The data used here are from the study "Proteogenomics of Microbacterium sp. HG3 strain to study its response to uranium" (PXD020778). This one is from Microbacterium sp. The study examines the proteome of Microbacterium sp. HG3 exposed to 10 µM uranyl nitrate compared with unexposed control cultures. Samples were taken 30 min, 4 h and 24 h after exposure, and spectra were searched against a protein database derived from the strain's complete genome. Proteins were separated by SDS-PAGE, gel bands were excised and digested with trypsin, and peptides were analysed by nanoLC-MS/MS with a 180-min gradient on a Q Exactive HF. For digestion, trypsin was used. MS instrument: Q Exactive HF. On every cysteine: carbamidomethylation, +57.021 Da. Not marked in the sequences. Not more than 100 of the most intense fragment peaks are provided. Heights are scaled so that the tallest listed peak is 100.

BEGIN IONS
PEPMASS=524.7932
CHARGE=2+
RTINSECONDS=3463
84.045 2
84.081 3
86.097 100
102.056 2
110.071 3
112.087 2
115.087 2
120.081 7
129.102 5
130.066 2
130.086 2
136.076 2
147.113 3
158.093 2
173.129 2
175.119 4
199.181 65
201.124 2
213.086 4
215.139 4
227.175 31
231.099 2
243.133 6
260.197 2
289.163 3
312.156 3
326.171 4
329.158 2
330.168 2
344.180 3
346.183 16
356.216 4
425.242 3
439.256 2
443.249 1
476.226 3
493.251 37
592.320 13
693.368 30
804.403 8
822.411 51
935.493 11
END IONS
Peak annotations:
ion	m/z
y1+ +R	175.119
y3+ +GG	289.163
y4+ +G	346.183
y5+ +F	493.251
y6+ +V	592.320
y7+ +T	693.368
y8+ +E	822.411
y9+ +L	935.493
b2+ +IL	227.175
b3+ +E	356.216
y1-NH3+	158.093
y4-NH3+	329.158
y5-NH3+	476.226
y8-H2O+	804.403
b4-H2O+	439.256
a2+	199.181
internal-TV-CO	173.129
internal-TV	201.124
internal-ET-H2O	213.086
internal-LE-CO	215.139
internal-ET	231.099
internal-LE	243.133
internal-ETV-H2O	312.156
internal-LET-H2O	326.171
internal-ETV	330.168
internal-LET	344.180
internal-LETV	443.249
imm(E-H2O)	84.045
imm(L/I)	86.097
imm(E)	102.056
imm(R-NH3)	112.087
imm(F)	120.081
Proposed peptide: ILETVFGGGR
ID confidence: 99%
Modifications: none
Monoisotopic mass: 1047.5713 Da
Precursor mass error: +0.5 ppm
Matched intensity: 94%
Cleavages seen: 8 of 9
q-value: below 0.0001
Measured neutral mass: 1047.572 Da